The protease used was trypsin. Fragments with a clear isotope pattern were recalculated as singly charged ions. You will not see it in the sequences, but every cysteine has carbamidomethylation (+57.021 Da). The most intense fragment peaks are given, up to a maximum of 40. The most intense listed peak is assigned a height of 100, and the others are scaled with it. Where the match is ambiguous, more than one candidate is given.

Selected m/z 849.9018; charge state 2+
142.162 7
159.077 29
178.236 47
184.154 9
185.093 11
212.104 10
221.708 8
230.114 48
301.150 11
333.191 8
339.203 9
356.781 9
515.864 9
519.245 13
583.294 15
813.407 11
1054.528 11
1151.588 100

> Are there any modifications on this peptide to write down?
No, nothing to report.

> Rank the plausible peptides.
TGAASCPLQMVSYWK
Probability correct: 0.99

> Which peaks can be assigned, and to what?
1151.588 → y9
230.114 → b3
159.077 → b2
583.294 → y4
301.150 → b4
1054.528 → y8
813.407 → y6
212.104 → b3-H2O
339.203 → int PLQ
333.191 → y2

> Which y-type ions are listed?
y2, y4, y6, y8 and y9.

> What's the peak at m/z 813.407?
Ion y6 is the peak at m/z 813.407: the last 6 residues (MVSYWK), charge 1+.

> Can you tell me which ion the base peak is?
m/z 1151.588 is assigned as y9, that is, the last 9 residues (PLQMVSYWK), charge 1+.

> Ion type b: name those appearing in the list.
b2, b3 and b4.